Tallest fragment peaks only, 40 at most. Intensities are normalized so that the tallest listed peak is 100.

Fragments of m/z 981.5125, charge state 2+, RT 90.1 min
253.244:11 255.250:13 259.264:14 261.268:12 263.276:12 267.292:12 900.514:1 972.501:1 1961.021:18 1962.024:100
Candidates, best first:
- (tmtpro)-AEAGGGWEGAASYK(tmtpro) | 0.60
Observed mass: 1961.010 Da
Assignments: y6 (900.514); parent-18^2+ (972.501); parent (1962.024)

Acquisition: Organism of origin: Cricetulus griseus. Recorded for this sample: run type: fraction series; strain: CHO-K1 GS; material: cells; extract: tryptic peptides, high pH reversed-phase fraction; fraction: fraction 2. For digestion, trypsin was used. The experiment used timsTOF Pro as its mass spectrometer.